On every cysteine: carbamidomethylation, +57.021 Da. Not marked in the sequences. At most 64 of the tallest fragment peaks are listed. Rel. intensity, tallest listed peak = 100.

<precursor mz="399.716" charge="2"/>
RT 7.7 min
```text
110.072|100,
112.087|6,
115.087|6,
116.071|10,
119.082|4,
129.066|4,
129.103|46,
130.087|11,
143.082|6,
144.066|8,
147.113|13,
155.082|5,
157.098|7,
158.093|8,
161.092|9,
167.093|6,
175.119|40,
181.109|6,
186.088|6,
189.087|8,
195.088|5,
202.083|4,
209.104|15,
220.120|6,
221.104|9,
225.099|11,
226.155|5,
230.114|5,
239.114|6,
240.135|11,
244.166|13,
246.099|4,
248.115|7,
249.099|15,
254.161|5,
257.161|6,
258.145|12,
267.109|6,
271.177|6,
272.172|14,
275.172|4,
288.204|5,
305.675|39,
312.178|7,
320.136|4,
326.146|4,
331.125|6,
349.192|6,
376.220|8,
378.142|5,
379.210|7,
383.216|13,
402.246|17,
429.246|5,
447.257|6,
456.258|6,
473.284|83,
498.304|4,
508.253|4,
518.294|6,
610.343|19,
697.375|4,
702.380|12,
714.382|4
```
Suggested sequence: TSHANLR
Reliability: firm
Modified residues: none | Molecular formula: C32H55N13O11 | Calculated mass: 797.4144 Da | Explained intensity: 53% | Bonds covered: 6 of 6 | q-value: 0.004 | Neutral mass: 797.417 Da
What each peak is:
```text
110.072|100 immonium H,
112.087|6 immonium R-NH3,
115.087|6 unassigned,
116.071|10 unassigned,
119.082|4 unassigned,
129.066|4 unassigned,
129.103|46 unassigned,
130.087|11 unassigned,
143.082|6 unassigned,
144.066|8 unassigned,
147.113|13 unassigned,
155.082|5 unassigned,
157.098|7 unassigned,
158.093|8 y1-NH3,
161.092|9 a2,
167.093|6 unassigned,
175.119|40 y1,
181.109|6 internal-HA-CO,
186.088|6 internal-AN,
189.087|8 b2,
195.088|5 unassigned,
202.083|4 unassigned,
209.104|15 internal-HA,
220.120|6 unassigned,
221.104|9 unassigned,
225.099|11 internal-SH,
226.155|5 unassigned,
230.114|5 unassigned,
239.114|6 unassigned,
240.135|11 unassigned,
244.166|13 unassigned,
246.099|4 unassigned,
248.115|7 unassigned,
249.099|15 unassigned,
254.161|5 unassigned,
257.161|6 unassigned,
258.145|12 unassigned,
267.109|6 unassigned,
271.177|6 y2-NH3,
272.172|14 unassigned,
275.172|4 unassigned,
288.204|5 y2,
305.675|39 y5 2+,
312.178|7 unassigned,
320.136|4 unassigned,
326.146|4 b3,
331.125|6 unassigned,
349.192|6 y6 2+,
376.220|8 unassigned,
378.142|5 unassigned,
379.210|7 unassigned,
383.216|13 unassigned,
402.246|17 y3,
429.246|5 unassigned,
447.257|6 unassigned,
456.258|6 y4-NH3,
473.284|83 y4,
498.304|4 unassigned,
508.253|4 unassigned,
518.294|6 unassigned,
610.343|19 y5,
697.375|4 y6,
702.380|12 unassigned,
714.382|4 unassigned
```

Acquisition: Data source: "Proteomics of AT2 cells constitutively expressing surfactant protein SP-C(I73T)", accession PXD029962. The sample was obtained from Mus musculus. Recorded for this sample: strain: C57BL/6J; material: isolated lung alveolar type 2 cells; genotype: Sftpc I73T knock-in (I73T/CreERT). The enzyme used for digestion was trypsin. Mass spectrometer: Q Exactive HF. Fragmentation method: HCD.